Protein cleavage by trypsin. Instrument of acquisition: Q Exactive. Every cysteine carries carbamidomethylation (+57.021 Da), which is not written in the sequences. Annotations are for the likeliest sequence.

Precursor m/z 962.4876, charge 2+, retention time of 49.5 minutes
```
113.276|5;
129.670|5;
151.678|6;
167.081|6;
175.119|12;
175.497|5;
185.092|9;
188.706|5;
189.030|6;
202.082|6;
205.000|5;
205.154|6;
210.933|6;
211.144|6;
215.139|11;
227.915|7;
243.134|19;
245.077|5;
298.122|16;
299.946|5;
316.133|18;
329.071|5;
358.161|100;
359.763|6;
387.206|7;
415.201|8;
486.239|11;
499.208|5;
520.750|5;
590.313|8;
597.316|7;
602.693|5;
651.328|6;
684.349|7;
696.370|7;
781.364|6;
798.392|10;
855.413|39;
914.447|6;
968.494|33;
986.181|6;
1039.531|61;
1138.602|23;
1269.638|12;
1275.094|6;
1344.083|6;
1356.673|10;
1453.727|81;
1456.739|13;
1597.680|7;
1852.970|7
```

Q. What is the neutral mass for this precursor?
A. 1922.961 Da, calculated as (m/z − 1.00728) × 2.

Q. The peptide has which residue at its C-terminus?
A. R = arginine.

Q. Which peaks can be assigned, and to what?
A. int PS-H2O 167.08, y1 175.12, int PS 185.09, int NS 202.08, int LP 211.14, a2 215.14, b2 243.13, int ED 245.08, int PSM-H2O 298.12, int PSM 316.13, b3 358.16, int PSMV 415.20, int PSMVA 486.24, y4 597.32, y5 684.35, y6-NH3 781.36, y6 798.39, y7 855.41, y8 968.49, y9 1039.53, y10 1138.60, y11 1269.64, y12 1356.67, y13 1453.73

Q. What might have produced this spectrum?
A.
- IEDLPSMVALGNSFFQR - 0.99

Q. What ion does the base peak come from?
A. For m/z 358.161, the assignment is b3: the first 3 residues (IED), charge 1+.

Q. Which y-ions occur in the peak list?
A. y1, y4, y5, y6, y7, y8, y9, y10, y11, y12 and y13.

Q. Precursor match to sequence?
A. Calculated m/z 962.4853 implies an error of +2.4 ppm.

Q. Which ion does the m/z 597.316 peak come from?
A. You are looking at y4 at m/z 597.316, which corresponds to the last 4 residues (FFQR), charge 1+.